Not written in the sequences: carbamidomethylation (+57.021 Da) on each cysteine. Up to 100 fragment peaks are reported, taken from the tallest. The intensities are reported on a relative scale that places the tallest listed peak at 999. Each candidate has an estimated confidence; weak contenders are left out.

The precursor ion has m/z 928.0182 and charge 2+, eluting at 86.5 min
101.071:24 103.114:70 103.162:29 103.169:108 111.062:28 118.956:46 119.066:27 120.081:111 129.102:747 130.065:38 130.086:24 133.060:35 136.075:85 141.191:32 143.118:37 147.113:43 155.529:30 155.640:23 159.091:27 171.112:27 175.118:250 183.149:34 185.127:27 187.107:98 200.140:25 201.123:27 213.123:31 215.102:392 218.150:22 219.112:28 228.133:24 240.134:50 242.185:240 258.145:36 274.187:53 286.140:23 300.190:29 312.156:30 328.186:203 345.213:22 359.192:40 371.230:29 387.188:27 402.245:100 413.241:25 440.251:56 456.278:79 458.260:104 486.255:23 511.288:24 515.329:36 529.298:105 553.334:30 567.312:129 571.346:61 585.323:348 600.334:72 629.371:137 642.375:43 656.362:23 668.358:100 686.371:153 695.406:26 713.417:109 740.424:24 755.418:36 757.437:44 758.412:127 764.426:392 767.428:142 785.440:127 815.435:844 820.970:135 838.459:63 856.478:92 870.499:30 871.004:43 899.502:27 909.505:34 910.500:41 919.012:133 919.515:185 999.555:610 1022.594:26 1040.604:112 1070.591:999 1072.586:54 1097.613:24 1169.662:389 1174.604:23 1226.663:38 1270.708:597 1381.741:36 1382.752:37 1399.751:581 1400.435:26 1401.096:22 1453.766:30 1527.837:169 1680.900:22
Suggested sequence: DVIKETVAALGENIQVR
Assignment confidence: high, 99%
Modified residues: none
Calculated mass: 1854.0211 Da
Taxon: Marchantia polymorpha
Residues whose order the peaks leave open: A9-L10
Fragment assignments: 101.071 imm(Q), 143.118 internal VA-CO, 171.112 internal VA, 175.118 y_1, 185.127 internal AL, 187.107 a_2, 200.140 internal NI-CO, 201.123 internal TV, 215.102 b_2, 228.133 internal NI, 240.134 internal KE-H2O, 242.185 internal IK, 258.145 internal KE, 274.187 y_2, 300.190 a_3, 328.186 b_3, 359.192 internal KET, 371.230 internal IKE, 402.245 y_3, 456.278 b_4, 458.260 internal KETV, 515.329 y_4, 567.312 b_5-H2O, 585.323 b_5, 629.371 y_5, 668.358 b_6-H2O, 686.371 b_6, 755.418 y_14-H2O++, 758.412 y_6, 764.426 y_14++, 767.428 b_7-H2O, 785.440 b_7, 815.435 y_7, 820.970 y_15++, 838.459 b_8-H2O, 856.478 b_8, 870.499 y_16++, 871.004 y_16++ 13C, 909.505 b_9-H2O, 919.012 precursor-H2O++, 919.515 precursor-H2O++ 13C, 999.555 y_9, 1022.594 b_10-H2O, 1040.604 b_10, 1070.591 y_10, 1097.613 b_11, 1169.662 y_11, 1226.663 b_12, 1270.708 y_12, 1381.741 y_13-H2O, 1382.752 y_13-H2O 13C, 1399.751 y_13, 1527.837 y_14, 1680.900 b_16

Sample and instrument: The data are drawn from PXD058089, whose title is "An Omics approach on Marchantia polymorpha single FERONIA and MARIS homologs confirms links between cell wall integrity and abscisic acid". The sample was sourced from Marchantia polymorpha. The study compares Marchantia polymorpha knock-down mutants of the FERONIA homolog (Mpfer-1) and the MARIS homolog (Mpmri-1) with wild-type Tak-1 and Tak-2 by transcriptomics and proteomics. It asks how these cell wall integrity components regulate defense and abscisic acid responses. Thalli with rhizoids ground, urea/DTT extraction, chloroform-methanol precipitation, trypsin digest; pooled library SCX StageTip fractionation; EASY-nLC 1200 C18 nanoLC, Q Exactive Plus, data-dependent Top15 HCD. Experimental condition: run type: fraction series; material: thallus with rhizoids; pooled conditions: Tak-1, Tak-2, Mpfer-1, Mpmri-1; extract: strong cation exchange fractionation; fraction: SCX fraction 8. Cleavage enzyme: trypsin. Fragmentation: HCD; instrument: Q Exactive Plus.